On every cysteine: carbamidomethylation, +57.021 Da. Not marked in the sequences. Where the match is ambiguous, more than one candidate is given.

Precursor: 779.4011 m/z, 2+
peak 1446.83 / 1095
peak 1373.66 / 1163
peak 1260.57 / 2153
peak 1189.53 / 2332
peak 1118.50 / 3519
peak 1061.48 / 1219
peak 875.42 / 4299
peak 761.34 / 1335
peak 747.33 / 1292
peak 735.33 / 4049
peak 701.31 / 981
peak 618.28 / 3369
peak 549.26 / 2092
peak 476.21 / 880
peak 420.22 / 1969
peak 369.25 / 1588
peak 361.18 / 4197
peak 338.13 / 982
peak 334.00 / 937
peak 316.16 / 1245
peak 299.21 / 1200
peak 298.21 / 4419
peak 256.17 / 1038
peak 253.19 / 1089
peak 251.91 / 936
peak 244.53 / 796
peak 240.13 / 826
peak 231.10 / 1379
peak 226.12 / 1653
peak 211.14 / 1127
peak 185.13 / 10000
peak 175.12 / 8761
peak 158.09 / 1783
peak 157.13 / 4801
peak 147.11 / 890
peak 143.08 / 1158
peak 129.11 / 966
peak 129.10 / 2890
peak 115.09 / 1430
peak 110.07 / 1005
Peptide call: ALLAAGADKEAADADR
Est. probability: 99%
Modified residues: none
Elemental formula: C64H108N20O25
Monoisotopic mass: 1556.7794 Da
Bond coverage: 11 of 15
Protein match: Uncharacterized protein (CHLRE_11g482001v5, A0A2K3D8S7)
Position in protein: 937-952
Protein's organism: Chlamydomonas reinhardtii
Precursor neutral mass: 1556.788 Da
Order not fixed by the main ion series: A1-L2, A7-D8, A14-D15
Matched peaks:
ion	m/z
b2	185.13
y1	175.12
a2	157.13
b3	298.21
y8	875.42
y3	361.18
y11	1118.50
y6	618.28
y12	1189.53
y13	1260.57
y1-NH3	158.09
b4	369.25
int(AA-CO)	115.09
y7	747.33
y10	1061.48
y14	1373.66
int(AA)	143.08
int(LAA)	256.17
y4	476.21

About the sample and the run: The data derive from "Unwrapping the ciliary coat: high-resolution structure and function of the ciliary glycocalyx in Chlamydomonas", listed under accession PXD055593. The biological source of the sample is Chlamydomonas reinhardtii. The sample was digested using trypsin. Which instrument and fragmentation? Q Exactive HF and HCD.